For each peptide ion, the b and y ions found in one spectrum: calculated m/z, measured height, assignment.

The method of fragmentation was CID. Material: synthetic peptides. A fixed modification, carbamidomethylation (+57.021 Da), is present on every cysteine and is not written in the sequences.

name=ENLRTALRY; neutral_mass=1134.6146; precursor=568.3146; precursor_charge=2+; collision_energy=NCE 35
m/z (Th)|Relative intensity|Ion
182.081|3|y1
338.182|6|y2
446.772|6|y7++
451.266|6|y3
477.778|100|b8++
503.793|59|y8++
513.278|6|b4
522.303|12|y4
614.326|3|b5
623.351|24|y5
685.363|12|b6
798.447|21|b7

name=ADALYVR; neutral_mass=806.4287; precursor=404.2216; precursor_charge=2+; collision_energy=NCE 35
m/z (Th)|Relative intensity|Ion
175.119|9|y1
187.071|19|b2
258.108|16|b3
274.187|14|y2
275.671|2|y4++
311.190|9|y5++
368.703|2|y6++
371.193|25|b4
437.251|100|y3
534.256|7|b5
550.335|24|y4
621.372|43|y5
633.324|5|b6
736.399|2|y6

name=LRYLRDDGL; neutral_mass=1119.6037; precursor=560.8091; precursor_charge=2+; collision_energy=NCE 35
m/z (Th)|Relative intensity|Ion
270.192|4|b2
351.724|5|b5++
409.238|45|b6++
433.256|1|b3
466.751|100|b7++
495.262|10|b8++
504.267|54|y8++
546.340|3|b4
688.362|2|y6
851.426|11|y7